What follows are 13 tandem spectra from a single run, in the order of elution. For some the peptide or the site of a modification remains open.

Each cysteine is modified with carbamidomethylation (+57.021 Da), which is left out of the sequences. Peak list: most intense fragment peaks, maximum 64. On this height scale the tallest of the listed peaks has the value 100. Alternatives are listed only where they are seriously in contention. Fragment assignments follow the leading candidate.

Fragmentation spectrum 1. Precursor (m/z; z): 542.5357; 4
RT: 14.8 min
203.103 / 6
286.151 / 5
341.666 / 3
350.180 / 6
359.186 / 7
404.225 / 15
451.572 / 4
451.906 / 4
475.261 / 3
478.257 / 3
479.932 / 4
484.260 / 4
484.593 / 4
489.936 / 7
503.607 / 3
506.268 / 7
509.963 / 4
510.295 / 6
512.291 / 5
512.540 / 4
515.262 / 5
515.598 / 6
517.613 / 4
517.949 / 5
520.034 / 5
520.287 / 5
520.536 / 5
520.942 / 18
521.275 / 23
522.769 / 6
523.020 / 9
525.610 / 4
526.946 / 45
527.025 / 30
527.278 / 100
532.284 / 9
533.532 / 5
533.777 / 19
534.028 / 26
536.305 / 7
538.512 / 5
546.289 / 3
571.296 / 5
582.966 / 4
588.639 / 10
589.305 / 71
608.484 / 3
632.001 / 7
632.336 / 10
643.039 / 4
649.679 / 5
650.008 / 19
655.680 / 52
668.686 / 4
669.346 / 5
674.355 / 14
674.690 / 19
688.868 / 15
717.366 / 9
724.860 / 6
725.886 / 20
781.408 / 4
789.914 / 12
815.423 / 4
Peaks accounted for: 404.225 y3+, 532.284 y4+, 589.305 y5+, 717.366 y6+, 359.186 y6++, 451.572 y12+++, 632.001 y17+++, 655.680 y18+++, 203.103 b2+, 815.423 b8+, 669.346 b13++, 725.886 b14++, 484.260 b14+++, 789.914 b15++, 526.946 b15+++, 588.639 b17+++, 674.355 b19+++, 286.151 y2-NH3+, 515.262 y4-NH3+, 571.296 y5-H2O+, 350.180 y6-H2O++, 781.408 b15-NH3++, 451.906 y12+++ 13C, 484.593 b14+++ 13C, 632.336 y17+++ 13C, 674.690 b19+++ 13C
What it could be:
1) TTAIQKGDHKAGEIQGQTRQ (good)

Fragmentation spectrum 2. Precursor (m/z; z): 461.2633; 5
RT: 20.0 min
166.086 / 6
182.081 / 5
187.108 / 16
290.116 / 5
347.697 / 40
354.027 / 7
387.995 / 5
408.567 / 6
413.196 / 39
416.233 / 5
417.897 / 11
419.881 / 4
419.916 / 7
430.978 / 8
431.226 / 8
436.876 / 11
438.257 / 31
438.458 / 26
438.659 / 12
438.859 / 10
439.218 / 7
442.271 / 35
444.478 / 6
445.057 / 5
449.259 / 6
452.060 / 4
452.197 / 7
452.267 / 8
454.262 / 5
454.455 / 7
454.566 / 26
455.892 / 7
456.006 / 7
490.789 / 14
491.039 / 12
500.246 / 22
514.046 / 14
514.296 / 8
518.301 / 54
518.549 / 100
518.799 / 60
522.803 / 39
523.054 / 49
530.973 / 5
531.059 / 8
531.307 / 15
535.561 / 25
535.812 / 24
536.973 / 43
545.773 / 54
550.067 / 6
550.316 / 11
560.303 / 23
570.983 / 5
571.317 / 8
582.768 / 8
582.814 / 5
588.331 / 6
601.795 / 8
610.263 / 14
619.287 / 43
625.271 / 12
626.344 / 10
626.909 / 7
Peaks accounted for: 182.081 y1+, 347.697 y6++, 588.331 y10++, 438.257 y19^5, 536.973 b14+++, 187.108 a2+, 438.458 y19^5 13C, 438.659 y19^5 13C2, 438.859 y19^5 13C3
What it could be:
1) DVQTKKVNTLIRPDGQKKAY (tentative)

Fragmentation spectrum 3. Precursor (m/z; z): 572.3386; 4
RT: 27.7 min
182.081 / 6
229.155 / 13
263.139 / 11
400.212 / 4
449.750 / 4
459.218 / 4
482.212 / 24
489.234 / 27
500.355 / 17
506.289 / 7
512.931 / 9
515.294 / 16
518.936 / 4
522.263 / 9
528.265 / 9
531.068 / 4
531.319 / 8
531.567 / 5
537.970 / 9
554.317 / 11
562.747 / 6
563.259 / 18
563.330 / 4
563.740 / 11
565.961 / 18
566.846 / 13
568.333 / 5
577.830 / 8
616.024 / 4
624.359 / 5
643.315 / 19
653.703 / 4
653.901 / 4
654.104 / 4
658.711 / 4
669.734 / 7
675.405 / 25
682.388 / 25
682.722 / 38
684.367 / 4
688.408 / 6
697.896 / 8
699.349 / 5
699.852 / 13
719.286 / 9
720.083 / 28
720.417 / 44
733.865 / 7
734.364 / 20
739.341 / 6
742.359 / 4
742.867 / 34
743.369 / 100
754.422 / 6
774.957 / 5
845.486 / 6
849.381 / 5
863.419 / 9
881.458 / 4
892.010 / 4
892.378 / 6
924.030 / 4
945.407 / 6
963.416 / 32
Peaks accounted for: 263.139 y2+, 566.846 y10++, 624.359 y11++, 688.408 y12++, 845.486 y16++, 616.024 y18+++, 658.711 y19+++, 682.388 y20+++, 720.083 y21+++, 577.830 b12++, 675.405 b20+++, 682.722 y20+++ 13C, 720.417 y21+++ 13C
What it could be:
1) KIAQGVSGAVKDKGSIRKTVPF (good)

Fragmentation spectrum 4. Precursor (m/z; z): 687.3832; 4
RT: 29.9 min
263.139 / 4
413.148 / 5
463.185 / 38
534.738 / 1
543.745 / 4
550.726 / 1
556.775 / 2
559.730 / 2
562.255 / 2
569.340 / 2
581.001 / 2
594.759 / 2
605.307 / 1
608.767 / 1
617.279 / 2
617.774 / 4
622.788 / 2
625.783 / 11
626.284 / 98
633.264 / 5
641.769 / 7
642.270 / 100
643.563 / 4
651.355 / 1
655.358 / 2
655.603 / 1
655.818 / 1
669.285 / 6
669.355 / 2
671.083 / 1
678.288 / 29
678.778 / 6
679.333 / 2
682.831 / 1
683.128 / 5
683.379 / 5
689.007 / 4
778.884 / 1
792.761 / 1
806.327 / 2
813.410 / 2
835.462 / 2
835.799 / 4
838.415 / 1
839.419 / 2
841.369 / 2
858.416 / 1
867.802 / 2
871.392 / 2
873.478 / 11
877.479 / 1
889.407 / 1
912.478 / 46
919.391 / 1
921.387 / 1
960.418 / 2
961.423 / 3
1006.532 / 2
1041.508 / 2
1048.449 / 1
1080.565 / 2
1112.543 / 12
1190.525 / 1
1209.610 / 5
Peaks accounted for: 877.479 y8+, 1006.532 y9+, 792.761 y21+++, 835.462 y22+++, 873.478 y23+++, 655.358 y23++++, 581.001 b15+++, 683.128 prec-NH3++++, 655.603 y23++++ 13C, 683.379 prec-NH3++++ 13C, 835.799 y22+++ 13C
What it could be:
1) KNKYGVRAVPIRKDDEVQVTRGAF (good)

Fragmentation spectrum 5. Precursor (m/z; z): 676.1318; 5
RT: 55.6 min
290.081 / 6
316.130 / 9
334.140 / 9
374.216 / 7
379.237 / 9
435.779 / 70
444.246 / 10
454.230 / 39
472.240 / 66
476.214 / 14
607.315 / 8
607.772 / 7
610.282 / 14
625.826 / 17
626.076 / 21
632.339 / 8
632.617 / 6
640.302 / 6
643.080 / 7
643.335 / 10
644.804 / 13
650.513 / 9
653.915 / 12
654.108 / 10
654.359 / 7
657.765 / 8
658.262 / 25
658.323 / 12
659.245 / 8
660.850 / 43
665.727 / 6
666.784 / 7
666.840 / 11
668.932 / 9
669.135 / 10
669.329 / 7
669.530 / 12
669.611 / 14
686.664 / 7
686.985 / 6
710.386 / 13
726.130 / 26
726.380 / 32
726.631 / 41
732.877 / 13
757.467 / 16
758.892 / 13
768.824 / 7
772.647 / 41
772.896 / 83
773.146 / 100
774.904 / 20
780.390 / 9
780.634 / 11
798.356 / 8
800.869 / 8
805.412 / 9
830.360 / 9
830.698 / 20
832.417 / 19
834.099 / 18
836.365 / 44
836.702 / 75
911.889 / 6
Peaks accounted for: 757.467 y7+, 379.237 y7++, 435.779 y8++, 632.339 y11++, 660.850 y12++, 710.386 y13++, 774.904 y14++, 832.417 y15++, 290.081 b2+, 607.772 b10++, 800.869 b13++, 610.282 b15+++, 836.365 b21+++, 836.702 b21+++ 13C
What it could be:
1) CEGEPIKREDEEKLDEVGYDDIGGVRKQL (good)

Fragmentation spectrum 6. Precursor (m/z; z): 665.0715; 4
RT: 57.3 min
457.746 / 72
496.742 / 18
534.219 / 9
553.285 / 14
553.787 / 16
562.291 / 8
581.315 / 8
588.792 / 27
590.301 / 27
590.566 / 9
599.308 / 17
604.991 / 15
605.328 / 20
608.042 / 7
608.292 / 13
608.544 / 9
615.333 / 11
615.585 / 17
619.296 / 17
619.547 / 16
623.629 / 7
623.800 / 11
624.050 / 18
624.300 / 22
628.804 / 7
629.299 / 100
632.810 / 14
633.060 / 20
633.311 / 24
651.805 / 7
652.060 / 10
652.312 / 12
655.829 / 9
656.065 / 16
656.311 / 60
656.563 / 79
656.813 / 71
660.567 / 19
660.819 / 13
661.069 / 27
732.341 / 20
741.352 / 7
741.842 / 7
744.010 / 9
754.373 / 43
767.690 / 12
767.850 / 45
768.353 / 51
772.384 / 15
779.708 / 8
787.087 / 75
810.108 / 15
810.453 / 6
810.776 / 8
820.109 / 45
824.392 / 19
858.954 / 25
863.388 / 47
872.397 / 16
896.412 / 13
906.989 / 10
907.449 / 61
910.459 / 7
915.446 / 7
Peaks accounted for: 457.746 y7++, 588.792 y9++, 767.850 y13++, 824.392 y14++, 629.299 y16+++, 744.010 y20+++, 767.690 y21+++, 608.042 y22++++, 632.810 y23++++, 772.384 b8+, 562.291 b11++, 741.352 b15++, 872.397 b17++, 754.373 b8-H2O+, 496.742 b10-H2O++, 553.285 b11-H2O++, 732.341 b15-H2O++, 863.388 b17-H2O++, 660.567 prec-H2O++++, 660.819 prec-NH3++++, 553.787 b11-H2O++ 13C, 608.292 y22++++ 13C, 608.544 y22++++ 13C2, 633.060 y23++++ 13C, 633.311 y23++++ 13C2, 661.069 prec-NH3++++ 13C, 768.353 y13++ 13C
What it could be:
1) EVKATAGDTHLGGEDFDERLVNHF (good)

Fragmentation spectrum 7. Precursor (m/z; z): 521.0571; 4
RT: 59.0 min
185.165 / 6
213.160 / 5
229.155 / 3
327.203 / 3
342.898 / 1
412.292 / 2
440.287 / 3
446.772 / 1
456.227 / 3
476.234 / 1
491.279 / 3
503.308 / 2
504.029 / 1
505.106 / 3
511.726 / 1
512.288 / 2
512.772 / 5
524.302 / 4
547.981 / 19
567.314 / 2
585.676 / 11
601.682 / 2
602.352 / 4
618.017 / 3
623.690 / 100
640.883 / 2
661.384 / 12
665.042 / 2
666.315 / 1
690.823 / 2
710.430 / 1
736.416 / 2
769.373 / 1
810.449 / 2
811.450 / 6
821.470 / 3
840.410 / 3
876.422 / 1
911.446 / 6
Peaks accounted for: 342.898 y9+++, 736.416 y14++, 491.279 y14+++, 524.302 y15+++, 821.470 y16++, 547.981 y16+++, 585.676 y17+++, 623.690 y18+++, 661.384 y19+++, 213.160 b2+, 327.203 b3+, 440.287 b4+, 412.292 y4-H2O+, 185.165 a2+
What it could be:
1) VLNIAVGESGDRLQKAAKVL (good)

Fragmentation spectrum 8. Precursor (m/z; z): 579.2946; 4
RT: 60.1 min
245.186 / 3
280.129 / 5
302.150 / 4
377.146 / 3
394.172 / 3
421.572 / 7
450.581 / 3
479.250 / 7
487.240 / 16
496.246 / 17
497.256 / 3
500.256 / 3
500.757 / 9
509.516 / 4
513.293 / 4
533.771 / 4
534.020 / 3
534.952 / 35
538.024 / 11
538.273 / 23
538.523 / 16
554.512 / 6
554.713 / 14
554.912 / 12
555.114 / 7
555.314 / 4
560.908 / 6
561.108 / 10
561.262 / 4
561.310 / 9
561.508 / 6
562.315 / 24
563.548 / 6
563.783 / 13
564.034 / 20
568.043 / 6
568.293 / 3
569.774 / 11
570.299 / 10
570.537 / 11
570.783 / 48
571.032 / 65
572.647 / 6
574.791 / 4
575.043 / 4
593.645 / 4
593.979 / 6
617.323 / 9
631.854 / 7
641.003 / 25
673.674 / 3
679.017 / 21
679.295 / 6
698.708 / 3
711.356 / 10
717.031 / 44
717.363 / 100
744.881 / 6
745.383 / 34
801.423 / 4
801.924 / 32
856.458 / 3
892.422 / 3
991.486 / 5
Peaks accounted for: 280.129 y2+, 394.172 y3+, 631.854 b10++, 421.572 b10+++, 450.581 b11+++, 593.645 b15+++, 617.323 b16+++, 641.003 b17+++, 679.017 b18+++, 717.031 b19+++, 377.146 y3-NH3+, 574.791 prec-H2O++++, 575.043 prec-NH3++++, 593.979 b15+++ 13C, 717.363 b19+++ 13C
What it could be:
1) RQLFHPEQLISGKEDAANNF (speculative)

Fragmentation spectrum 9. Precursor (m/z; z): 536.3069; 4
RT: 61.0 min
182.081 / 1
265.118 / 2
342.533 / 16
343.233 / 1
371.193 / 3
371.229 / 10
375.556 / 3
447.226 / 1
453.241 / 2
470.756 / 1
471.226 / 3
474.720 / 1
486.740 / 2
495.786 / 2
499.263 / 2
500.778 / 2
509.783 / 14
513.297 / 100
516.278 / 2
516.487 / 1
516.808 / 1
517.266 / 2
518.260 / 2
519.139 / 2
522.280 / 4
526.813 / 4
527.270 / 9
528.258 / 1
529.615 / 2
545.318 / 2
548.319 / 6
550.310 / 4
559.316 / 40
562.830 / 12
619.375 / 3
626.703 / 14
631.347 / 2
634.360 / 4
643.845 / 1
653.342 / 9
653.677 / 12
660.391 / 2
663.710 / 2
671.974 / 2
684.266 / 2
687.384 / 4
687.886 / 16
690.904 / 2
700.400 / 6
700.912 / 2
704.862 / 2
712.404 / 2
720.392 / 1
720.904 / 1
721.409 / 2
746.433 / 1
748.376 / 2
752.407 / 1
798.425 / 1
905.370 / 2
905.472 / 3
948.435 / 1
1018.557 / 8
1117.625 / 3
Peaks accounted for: 513.297 y9++, 342.533 y9+++, 562.830 y10++, 375.556 y10+++, 619.375 y11++, 712.404 y13++, 626.703 y18+++, 660.391 y19+++, 265.118 b2+, 905.472 b9+, 453.241 b9++, 1018.557 b10+, 509.783 b10++, 1117.625 b11+, 559.316 b11++, 798.425 y7-NH3+, 500.778 b10-H2O++, 550.310 b11-H2O++
What it could be:
1) YTGVKAVDALVPIGRGQREL (good)

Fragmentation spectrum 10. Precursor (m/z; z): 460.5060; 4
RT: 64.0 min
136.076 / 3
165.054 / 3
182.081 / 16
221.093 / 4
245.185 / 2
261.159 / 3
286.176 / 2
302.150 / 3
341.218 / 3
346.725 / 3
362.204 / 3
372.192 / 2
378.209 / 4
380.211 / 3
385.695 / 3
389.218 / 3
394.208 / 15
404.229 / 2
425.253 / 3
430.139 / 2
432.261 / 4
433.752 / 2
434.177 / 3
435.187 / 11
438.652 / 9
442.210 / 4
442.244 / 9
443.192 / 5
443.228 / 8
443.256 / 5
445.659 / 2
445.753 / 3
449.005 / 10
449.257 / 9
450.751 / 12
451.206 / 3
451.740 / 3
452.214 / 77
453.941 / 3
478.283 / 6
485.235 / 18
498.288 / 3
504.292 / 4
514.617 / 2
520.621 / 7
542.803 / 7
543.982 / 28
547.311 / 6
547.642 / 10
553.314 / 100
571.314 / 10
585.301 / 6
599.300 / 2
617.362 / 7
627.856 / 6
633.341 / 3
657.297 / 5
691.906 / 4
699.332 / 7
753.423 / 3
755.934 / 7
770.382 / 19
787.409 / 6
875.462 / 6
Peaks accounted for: 182.081 y1+, 585.301 y4+, 378.209 y6++, 478.283 b8++, 542.803 b9++, 362.204 b9+++, 571.314 b10++, 627.856 b11++, 691.906 b12++, 755.934 b13++, 504.292 b13+++, 553.314 b14+++, 404.229 internal-KQF, 136.076 imm. Y
What it could be:
1) VKRDELTLEGIKQFY (firm)

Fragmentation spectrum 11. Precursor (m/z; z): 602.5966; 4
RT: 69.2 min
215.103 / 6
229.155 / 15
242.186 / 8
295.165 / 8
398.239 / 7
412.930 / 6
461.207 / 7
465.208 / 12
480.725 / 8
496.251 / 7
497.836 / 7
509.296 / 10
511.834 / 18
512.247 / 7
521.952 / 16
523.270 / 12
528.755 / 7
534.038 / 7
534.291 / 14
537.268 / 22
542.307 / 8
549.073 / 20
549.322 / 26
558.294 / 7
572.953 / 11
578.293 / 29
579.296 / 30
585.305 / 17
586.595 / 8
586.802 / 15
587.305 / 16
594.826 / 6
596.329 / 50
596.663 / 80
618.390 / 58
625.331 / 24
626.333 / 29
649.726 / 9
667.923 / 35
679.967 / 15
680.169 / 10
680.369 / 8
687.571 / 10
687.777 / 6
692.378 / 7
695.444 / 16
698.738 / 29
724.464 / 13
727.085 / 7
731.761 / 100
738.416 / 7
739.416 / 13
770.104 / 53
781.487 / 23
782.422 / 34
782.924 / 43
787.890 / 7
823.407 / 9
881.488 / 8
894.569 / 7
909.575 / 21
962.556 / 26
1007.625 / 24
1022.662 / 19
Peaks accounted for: 229.155 y2+, 618.390 y12++, 667.923 y13++, 724.464 y14++, 781.487 y15++, 649.726 y18+++, 698.738 y19+++, 731.761 y20+++, 549.073 y20++++, 770.104 y21+++, 215.103 b2+, 461.207 b4+, 480.725 b8++, 537.268 b9++, 586.802 b10++, 528.755 b9-NH3++, 578.293 b10-NH3++, 586.595 prec-CH4SO++++, 549.322 y20++++ 13C, 587.305 b10++ 13C
What it could be:
1) VDVM[Oxidation]KEQNIVPGIKVDKGLVPL (good)

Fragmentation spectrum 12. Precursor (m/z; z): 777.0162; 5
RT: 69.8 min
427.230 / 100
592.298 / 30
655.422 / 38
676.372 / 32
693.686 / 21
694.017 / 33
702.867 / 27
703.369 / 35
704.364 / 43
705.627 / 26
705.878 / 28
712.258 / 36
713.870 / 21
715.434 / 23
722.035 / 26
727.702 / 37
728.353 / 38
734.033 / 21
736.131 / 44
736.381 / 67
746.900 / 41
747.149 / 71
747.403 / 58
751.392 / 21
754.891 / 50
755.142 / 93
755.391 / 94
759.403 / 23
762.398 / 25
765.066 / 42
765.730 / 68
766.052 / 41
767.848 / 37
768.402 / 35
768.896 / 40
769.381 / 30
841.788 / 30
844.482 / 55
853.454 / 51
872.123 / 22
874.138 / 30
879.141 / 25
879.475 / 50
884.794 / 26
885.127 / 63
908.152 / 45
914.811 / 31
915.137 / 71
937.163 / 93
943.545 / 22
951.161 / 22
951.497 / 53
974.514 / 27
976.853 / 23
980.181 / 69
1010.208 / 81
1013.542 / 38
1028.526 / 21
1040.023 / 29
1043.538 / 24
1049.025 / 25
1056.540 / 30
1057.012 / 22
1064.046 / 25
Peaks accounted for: 853.454 y7+, 427.230 y7++, 762.398 y13++, 879.141 y23+++, 908.152 y24+++, 937.163 y25+++, 980.181 y26+++, 715.434 b7+, 844.482 b8+, 943.545 b9+, 1010.208 b28+++, 879.475 y23+++ 13C
What it could be:
1) TGKTITLEVESSDTIENVKAKIQDKEGIPPDQQRL (tentative)

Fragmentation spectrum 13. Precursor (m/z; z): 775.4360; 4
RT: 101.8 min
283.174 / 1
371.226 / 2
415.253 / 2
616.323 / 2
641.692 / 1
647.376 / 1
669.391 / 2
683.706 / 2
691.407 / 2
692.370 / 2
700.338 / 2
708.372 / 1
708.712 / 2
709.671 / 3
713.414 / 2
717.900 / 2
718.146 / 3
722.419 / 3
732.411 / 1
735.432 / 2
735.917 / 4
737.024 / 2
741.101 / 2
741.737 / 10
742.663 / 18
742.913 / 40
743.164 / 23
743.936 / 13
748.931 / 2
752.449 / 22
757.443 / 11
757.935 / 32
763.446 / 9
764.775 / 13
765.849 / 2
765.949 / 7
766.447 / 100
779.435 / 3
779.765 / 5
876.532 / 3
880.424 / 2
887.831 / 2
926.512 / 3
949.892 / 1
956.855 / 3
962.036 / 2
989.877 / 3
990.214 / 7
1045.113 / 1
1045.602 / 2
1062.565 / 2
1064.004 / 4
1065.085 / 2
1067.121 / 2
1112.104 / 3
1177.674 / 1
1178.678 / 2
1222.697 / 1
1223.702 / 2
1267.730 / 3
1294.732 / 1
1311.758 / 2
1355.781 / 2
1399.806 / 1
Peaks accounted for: 763.446 y7+, 876.532 y8+, 926.512 b17++, 962.036 b18++, 641.692 b18+++, 1062.565 b21++, 708.712 b21+++, 1112.104 b22++, 741.737 b22+++, 779.435 b23+++, 956.855 b28+++, 989.877 b29+++, 722.419 y15-H2O++, 779.765 b23+++ 13C, 990.214 b29+++ 13C
What it could be:
1) AIRNDEELGKLLGEVTIASGGVLPNIHAVL (tentative)

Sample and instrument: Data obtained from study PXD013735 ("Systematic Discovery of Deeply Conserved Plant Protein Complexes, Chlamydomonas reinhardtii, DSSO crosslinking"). Organism of origin: Chlamydomonas reinhardtii. Co-fractionation and crosslinking mass spectrometry to discover conserved protein complexes in Chlamydomonas reinhardtii. A native cell extract was separated by size exclusion chromatography. Each fraction was crosslinked with DSSO and digested with trypsin or chymotrypsin, and each digest was run twice. Sample conditions: run type: fraction series; strain: UTEX 90; material: whole-cell native extract; treatment: DSSO crosslinking (0.5 mM, 1 hour); extract: size exclusion chromatography fraction of native extract; fraction: SEC fraction 14. Proteins were cut into peptides with chymotrypsin. Acquired on Orbitrap Fusion Lumos with CID.